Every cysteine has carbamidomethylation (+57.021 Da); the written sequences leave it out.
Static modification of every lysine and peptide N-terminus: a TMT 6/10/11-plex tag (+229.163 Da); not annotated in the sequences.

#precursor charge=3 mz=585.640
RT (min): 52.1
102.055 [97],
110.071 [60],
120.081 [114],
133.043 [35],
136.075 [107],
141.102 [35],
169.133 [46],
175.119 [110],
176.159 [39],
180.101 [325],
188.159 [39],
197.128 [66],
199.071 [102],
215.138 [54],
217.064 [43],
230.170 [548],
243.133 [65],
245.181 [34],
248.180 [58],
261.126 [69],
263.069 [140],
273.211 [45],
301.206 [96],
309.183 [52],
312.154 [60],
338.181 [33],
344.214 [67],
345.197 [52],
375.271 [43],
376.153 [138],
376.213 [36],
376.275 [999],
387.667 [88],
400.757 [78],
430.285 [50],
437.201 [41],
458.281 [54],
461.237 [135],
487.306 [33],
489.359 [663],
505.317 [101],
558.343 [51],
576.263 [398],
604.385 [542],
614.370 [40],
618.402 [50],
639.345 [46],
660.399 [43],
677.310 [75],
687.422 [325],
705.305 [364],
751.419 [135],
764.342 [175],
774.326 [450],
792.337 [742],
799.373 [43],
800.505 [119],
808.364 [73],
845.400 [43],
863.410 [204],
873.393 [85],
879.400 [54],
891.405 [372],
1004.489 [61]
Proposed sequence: ACDESVLM[Oxidation]DLK (0.99)
Modifications: oxidation on M8; Elemental formula: C68[13C]8H129N15[15N]2O25S2; Calculated mass: 1753.8996 Da; Backbone bonds with an ion: 10 of 10; Protein match: Probable ATP-dependent RNA helicase DDX41 (Ddx41, Q91VN6); Organism: Mus musculus
Peak assignments:
ion	m/z
imm E	102.06
imm C(cam)	133.04
intact tag	230.17
y2++	245.18
internal LM[Oxidation]	261.13
internal M[Oxidation]D	263.07
a1	273.21
b1	301.21
y4-CH4SO++	344.21
internal LM[Oxidation]D	376.15
y4++	376.21
y1	376.28
b2	461.24
y2	489.36
b3	576.26
y3	604.39
a4	677.31
y4-CH4SO	687.42
b4	705.31
y4	751.42
a5	764.34
b5-H2O	774.33
b5	792.34
y5-CH4SO	800.51
a6	863.41
b6-H2O	873.39
b6	891.41
b7	1004.49

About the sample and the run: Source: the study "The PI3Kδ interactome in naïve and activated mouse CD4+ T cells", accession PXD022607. The material is from Mus musculus. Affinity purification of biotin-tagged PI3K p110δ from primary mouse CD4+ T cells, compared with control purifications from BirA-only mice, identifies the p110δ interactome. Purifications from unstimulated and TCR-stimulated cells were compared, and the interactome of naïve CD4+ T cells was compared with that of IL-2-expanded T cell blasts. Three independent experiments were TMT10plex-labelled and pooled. The sample: material: CD4+ T cell blasts; extract: streptavidin affinity purification; mixed: p110δ-AviTag vs control pull-down, unstimulated vs TCR-stimulated. The protease used was trypsin. MS instrument: Q Exactive Plus | fragmentation: HCD.